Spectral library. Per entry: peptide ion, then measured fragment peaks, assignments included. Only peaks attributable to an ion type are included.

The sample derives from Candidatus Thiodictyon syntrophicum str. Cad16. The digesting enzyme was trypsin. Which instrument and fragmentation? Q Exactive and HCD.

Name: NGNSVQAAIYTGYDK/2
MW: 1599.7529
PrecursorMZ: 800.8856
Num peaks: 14
147.113 107 y1
172.071 339 b2
202.081 146 int. NS
286.115 304 b3
355.136 264 b4-H2O
356.120 184 b4-NH3
482.223 314 y4
583.271 359 y5
746.333 999 y6
859.425 273 y7
930.458 872 y8
1001.492 740 y9
1112.528 651 y10-NH3
1129.549 640 y10
Probability correct: 99%

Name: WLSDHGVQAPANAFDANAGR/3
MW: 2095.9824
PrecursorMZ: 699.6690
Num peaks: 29
120.081 126 imm. F
141.102 111 int. AP-CO
159.092 296 imm. W
169.097 292 int. AP
173.128 46 int. LS-CO
175.119 47 y1
186.088 55 int. AN
201.124 105 int. LS
263.102 83 int. FD
272.175 309 a2
283.140 478 int. PAN
303.177 77 y3
354.177 297 int. APAN
417.220 74 y4
488.258 999 y5
543.753 127 y11-NH3++
552.270 81 y11++
603.283 844 y6
639.286 80 b5
750.352 954 y7
795.379 315 b7
821.387 398 y8
923.436 277 b8
935.434 551 y9
977.451 118 b9-NH3
989.446 86 y10-NH3
994.477 628 b9
1006.472 275 y10
1103.522 377 y11
Probability correct: 99%

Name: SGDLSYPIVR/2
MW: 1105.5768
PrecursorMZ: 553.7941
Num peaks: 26
136.076 95 imm. Y
145.060 165 b2
175.118 128 y1
183.113 14 int. LS-H2O
183.149 22 int. PI-CO
201.123 147 int. LS
211.144 44 int. PI
229.118 20 int. DL
257.160 58 y2-NH3
260.087 660 b3
274.186 19 y2
298.139 20 int. DLS-H2O
310.211 13 int. PIV
316.149 18 int. DLS
345.176 49 a4
348.154 15 int. SYP
373.171 48 b4
442.193 18 b5-H2O
467.297 68 y4-NH3
484.323 635 y4
630.360 19 y5-NH3
647.386 431 y5
716.405 18 y6-H2O
734.417 999 y6
847.503 179 y7
962.528 75 y8
Probability correct: 99%